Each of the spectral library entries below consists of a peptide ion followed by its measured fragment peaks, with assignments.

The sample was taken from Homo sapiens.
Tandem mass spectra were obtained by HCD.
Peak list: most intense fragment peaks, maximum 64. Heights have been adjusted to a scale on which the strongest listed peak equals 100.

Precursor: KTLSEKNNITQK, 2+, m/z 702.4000
101.1076 5 a1+
110.0716 17
129.1023 79 y1-H2O+
130.0865 4 y1-NH3+
147.1124 16 y1+
156.0765 6
187.1444 5 internal TL-CO
212.1395 4 b2-H2O+
215.1392 4 internal TL
230.1143 4 internal TQ
230.1511 5 b2+
251.1506 10
257.1612 12 y2-H2O+
258.1433 19 y2-NH3+
275.1723 17 y2+
299.2073 4
301.1311 10
319.1396 100
319.1747 4
322.1881 12
341.2191 11
343.2346 5 b3+
376.2192 33 y3+
384.2598 10
432.2216 17
462.7555 4
478.2793 5
489.3022 5 y4+
493.3203 20
500.7859 5
503.2552 21
512.2902 34
521.3194 89
539.3317 10
559.3074 12 b5+
564.3298 20
571.3386 5
587.8223 17 y10++
603.3395 4 y5+
615.3434 4
620.3398 9 b11-H2O++
620.8398 10 b11-NH3++
629.3375 17 b11++
638.3492 25 y11++
684.3837 25
687.4054 5 b6+
693.3911 33 parent-H2O++
693.8870 58 parent-NH3++
717.3880 16 y6+
845.4869 19 y7+
915.4882 5 b8+
974.5200 11 y8+
1011.5256 4
1028.5729 24 b9+
1044.5312 4 y9-NH3+
1061.5585 34 y9+
1111.6145 4 b10-H2O+
1129.6238 19 b10+
1130.6042 12
1174.6490 25 y10+
1175.6371 13
1257.6774 14 b11+
1258.6630 5 y11-NH3+
1275.6949 21 y11+
Match probability: 99%